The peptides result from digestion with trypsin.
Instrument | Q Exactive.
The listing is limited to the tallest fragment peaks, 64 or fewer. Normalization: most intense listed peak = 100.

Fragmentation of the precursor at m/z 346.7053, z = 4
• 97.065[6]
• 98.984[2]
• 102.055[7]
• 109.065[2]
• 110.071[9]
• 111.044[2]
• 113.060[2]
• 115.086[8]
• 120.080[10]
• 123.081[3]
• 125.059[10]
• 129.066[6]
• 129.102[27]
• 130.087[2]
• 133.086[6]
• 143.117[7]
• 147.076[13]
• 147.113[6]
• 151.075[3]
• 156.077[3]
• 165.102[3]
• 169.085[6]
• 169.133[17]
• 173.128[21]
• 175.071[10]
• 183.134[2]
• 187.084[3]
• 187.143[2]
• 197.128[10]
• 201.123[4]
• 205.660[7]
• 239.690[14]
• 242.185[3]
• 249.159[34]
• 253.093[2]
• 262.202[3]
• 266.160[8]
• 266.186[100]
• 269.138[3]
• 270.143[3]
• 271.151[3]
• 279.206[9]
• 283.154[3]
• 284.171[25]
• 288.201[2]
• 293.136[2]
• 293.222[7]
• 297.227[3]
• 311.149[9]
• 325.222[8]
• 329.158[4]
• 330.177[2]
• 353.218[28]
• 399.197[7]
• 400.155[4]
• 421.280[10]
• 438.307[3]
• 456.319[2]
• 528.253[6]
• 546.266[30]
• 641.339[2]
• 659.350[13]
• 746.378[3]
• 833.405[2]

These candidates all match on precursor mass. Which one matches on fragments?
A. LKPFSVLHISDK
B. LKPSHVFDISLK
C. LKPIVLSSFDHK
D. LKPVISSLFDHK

LKPVISSLFDHK, candidate D.

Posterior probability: 0.99
Annotated peaks: 110.071 imm(H); 120.080 imm(F); 129.102 y1-H2O; 130.087 y1-NH3; 147.113 y1; 242.185 b2; 266.160 y2-H2O; 284.171 y2; 325.222 int. KPV; 330.177 y5²⁺; 399.197 y3; 421.280 b4-NH3; 438.307 b4; 528.253 y4-H2O; 546.266 y4; 641.339 y5-H2O; 659.350 y5; 746.378 y6; 833.405 y7